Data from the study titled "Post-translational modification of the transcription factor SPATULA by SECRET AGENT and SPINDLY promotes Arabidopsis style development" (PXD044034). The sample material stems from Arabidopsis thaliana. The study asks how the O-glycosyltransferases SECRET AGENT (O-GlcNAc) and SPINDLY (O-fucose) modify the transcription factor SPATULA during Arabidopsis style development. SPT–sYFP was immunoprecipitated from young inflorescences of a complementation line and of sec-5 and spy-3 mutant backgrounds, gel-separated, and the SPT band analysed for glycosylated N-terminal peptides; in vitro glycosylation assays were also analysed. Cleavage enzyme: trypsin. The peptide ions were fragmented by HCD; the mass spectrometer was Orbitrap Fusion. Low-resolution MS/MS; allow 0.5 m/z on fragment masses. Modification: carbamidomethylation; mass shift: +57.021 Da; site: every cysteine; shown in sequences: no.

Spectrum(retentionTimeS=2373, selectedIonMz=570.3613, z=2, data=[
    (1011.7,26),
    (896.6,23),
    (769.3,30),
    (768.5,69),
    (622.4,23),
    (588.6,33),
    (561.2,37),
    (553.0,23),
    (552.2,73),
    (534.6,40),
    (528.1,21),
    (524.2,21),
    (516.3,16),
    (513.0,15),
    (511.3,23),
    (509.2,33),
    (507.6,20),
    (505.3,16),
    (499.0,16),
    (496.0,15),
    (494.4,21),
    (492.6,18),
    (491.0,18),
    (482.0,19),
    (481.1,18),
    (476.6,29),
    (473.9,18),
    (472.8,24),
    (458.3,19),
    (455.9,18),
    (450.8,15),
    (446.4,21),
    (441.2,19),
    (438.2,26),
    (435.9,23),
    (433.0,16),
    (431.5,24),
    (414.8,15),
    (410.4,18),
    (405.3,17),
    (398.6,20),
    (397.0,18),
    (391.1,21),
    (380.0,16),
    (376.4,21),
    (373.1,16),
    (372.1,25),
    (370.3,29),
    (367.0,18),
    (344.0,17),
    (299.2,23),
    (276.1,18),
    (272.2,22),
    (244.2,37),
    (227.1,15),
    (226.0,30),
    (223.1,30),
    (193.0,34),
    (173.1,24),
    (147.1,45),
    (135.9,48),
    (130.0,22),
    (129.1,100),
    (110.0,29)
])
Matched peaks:
y1 147.1
y8 768.5
y9 896.6
y10 1011.7
b2 244.2
b3 372.1
y1-18 129.1
b2-18 226.0
b6-17 622.4
a4 441.2
p-18(2+) 561.2
y8+i 769.3
Matches:
* KDKPLGAVALK [near certain]
Modified residues: none
Chemical formula: C52H94N14O14
Error: +0.6 ppm
Backbone bonds with an ion: 4 of 10
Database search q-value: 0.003
Protein match: Maltose/maltodextrin-binding periplasmic protein (malE, P0AEX9)
Position in protein: 321-331
Taxon: Escherichia coli
Termini: one end was not made by the enzyme